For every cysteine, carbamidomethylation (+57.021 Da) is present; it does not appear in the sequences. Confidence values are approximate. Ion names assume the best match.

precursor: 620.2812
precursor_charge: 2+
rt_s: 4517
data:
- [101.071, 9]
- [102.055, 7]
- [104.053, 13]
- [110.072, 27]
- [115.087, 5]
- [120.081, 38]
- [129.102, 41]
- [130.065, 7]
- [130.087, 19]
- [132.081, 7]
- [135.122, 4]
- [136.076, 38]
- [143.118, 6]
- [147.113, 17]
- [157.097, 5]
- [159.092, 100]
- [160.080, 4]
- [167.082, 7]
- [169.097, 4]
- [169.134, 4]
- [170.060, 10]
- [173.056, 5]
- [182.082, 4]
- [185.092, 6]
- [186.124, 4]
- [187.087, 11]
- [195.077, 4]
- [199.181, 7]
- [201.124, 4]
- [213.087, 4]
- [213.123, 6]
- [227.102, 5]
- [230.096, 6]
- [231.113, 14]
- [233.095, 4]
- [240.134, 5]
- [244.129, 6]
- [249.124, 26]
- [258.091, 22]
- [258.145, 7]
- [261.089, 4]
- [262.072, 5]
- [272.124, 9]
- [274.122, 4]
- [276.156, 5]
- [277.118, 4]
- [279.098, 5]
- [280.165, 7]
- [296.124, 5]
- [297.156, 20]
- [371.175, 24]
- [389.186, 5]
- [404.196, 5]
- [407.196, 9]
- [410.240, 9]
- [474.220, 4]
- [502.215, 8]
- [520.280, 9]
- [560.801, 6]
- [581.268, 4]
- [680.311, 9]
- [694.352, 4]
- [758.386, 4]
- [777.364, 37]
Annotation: 102.055 a1, 104.053 imm M, 120.081 imm F, 129.102 y1-18, 130.087 y1-17, 147.113 y1, 159.092 imm W, 230.096 PC-28 internal, 233.095 ME-28 internal, 249.124 a2, 258.091 PC internal, 258.145 y2-18, 261.089 ME internal, 274.122 CL internal, 276.156 y2, 277.118 b2, 371.175 PCL internal, 389.186 y6(2+), 407.196 y3, 502.215 PCLM internal, 520.280 y4, 680.311 y5, 777.364 y6
Ranked matches:
1) EFWPCLMEK (0.99)
Mods: only the fixed ones
Theoretical neutral mass: 1238.5464 Da
Precursor error: +1.2 ppm
Backbone bonds with an ion: 7 of 8
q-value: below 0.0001
Protein: Calpain-13 (Capn13, Q3UW68)
Position in protein: 161-169
Protein's organism: Mus musculus

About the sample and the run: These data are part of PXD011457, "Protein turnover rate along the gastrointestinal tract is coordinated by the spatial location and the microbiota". The sample analysed here came from Mus musculus. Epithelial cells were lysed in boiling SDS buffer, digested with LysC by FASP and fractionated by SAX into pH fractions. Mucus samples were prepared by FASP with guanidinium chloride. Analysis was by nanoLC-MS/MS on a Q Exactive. Conditions of this sample: fraction: SAX fraction pH 3. Fragmentation mode: HCD.